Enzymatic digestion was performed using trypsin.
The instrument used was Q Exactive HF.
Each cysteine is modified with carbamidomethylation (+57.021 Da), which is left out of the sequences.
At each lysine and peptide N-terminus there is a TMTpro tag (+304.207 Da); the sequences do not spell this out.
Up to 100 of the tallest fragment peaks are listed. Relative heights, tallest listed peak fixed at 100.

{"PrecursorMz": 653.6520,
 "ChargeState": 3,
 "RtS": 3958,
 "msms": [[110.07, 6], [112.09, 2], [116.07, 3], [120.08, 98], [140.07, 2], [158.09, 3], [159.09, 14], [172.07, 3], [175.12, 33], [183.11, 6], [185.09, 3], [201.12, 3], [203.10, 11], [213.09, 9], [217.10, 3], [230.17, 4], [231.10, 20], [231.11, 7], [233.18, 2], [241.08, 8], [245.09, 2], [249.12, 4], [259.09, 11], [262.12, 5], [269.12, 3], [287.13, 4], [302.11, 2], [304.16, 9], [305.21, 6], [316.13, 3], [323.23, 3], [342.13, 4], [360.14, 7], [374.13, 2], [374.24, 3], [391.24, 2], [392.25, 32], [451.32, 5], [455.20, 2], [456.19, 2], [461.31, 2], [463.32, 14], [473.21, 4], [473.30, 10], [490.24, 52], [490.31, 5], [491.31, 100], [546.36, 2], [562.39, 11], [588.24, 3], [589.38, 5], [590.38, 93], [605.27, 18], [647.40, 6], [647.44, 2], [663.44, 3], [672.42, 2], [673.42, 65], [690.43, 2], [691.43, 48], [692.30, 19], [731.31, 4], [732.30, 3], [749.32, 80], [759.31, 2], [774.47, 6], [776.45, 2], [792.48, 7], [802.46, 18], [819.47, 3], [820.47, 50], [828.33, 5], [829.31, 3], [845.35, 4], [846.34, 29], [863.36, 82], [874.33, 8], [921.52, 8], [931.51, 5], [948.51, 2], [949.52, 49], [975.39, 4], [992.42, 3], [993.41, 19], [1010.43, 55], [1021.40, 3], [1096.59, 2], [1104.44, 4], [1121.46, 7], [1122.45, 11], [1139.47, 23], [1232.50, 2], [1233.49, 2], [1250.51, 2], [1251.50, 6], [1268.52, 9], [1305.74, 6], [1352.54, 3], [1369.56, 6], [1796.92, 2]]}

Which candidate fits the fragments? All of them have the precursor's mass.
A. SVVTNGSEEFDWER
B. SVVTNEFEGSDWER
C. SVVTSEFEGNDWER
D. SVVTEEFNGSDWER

Answer: D (SVVTEEFNGSDWER). Matches (b and y ions) = 12 for A, 12 for B, 10 for C and 18 for D.

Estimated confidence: 99%
Fragment assignments: 491.31 b2, 120.08 imm. F, 590.38 b3, 863.36 y7, 749.32 y6, 673.42 b4-H2O, 1010.43 y8, 490.24 y3, 820.47 b5, 949.52 b6, 691.43 b4, 175.12 y1, 392.25 b1, 846.34 y7-NH3, 1139.47 y9, 231.10 internal TE, 993.41 y8-NH3, 692.30 y5, 802.46 b5-H2O, 605.27 y4, 463.32 a2, 159.09 imm. W, 562.39 a3, 1122.45 y9-NH3, 203.10 internal TE-CO, 259.09 internal EE, 473.30 b2-H2O, 213.09 internal TE-H2O, 1268.52 y10, 304.16 y2, 241.08 internal EE-H2O, 921.52 a6, 792.48 a5, 1121.46 y9-H2O, 360.14 internal TEE, 1251.50 y10-NH3, 183.11 internal VT-H2O, 305.21 tag ion, 1369.56 y11, 931.51 b6-H2O, 262.12 internal FN, 287.13 y2-NH3, 845.35 y7-H2O, 731.31 y6-H2O, 473.21 y3-NH3, 342.13 internal TEE-H2O, 588.24 y4-NH3, 732.30 y6-NH3, 1352.54 y11-NH3, 158.09 y1-NH3, 316.13 internal WE, 172.07 internal NG, 201.12 internal VT, 992.42 y8-H2O, 663.44 a4, 374.13 internal NGSD, 302.11 internal DW, 112.09 imm. R-NH3, 1250.51 y10-H2O, 1096.59 b7